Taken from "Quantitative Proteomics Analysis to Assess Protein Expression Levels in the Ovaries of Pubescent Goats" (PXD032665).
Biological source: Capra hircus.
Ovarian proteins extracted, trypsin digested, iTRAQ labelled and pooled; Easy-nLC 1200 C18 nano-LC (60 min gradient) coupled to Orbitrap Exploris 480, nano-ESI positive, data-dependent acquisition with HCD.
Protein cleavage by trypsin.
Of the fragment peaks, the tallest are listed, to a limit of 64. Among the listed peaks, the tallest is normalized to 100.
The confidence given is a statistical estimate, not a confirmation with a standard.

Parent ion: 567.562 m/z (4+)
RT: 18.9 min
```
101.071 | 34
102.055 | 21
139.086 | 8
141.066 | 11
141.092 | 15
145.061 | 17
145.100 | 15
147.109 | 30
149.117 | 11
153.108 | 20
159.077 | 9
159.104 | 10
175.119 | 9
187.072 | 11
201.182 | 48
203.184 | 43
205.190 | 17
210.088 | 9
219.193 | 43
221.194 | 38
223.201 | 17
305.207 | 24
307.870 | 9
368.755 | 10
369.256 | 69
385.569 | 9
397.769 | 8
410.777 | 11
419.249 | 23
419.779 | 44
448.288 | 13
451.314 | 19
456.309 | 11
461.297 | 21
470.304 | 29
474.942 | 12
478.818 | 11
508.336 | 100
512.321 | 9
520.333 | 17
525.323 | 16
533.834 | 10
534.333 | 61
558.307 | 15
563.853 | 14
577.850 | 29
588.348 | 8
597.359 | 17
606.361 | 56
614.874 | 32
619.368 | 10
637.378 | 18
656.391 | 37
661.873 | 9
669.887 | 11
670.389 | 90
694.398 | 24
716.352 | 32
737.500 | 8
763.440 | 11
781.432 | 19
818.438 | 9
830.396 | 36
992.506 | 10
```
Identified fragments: 451.314 -> y1 +K(itraq8), 508.336 -> y2 +G, 637.378 -> y3 +E, 694.398 -> y4 +G, 781.432 -> y5 +S, 737.500 -> b1 +(itraq8)-K(itraq8), 369.256 -> b1 2+, 419.779 -> b2 2+ +T, 470.304 -> b3 2+ +T, 534.333 -> b4 2+ +Q, 577.850 -> b5 2+ +S, 606.361 -> b6 2+ +G, 670.389 -> b7 2+ +Q, 619.368 -> y3-H2O, 410.777 -> b2-H2O 2+, 461.297 -> b3-H2O 2+, 525.323 -> b4-H2O 2+, 597.359 -> b6-H2O 2+, 661.873 -> b7-NH3 2+, 145.061 -> int(SG), 159.077 -> int(GE-CO), 187.072 -> int(GE), 101.071 -> imm Q, 102.055 -> imm E
Call: (itraq8)-K(itraq8)TTQSGQM(ox)SGEGK(itraq8)
Confidence in the match: 99%
Explained intensity: 51% | Backbone bonds with an ion: 12 of 12 | Measured neutral mass: 2266.219 Da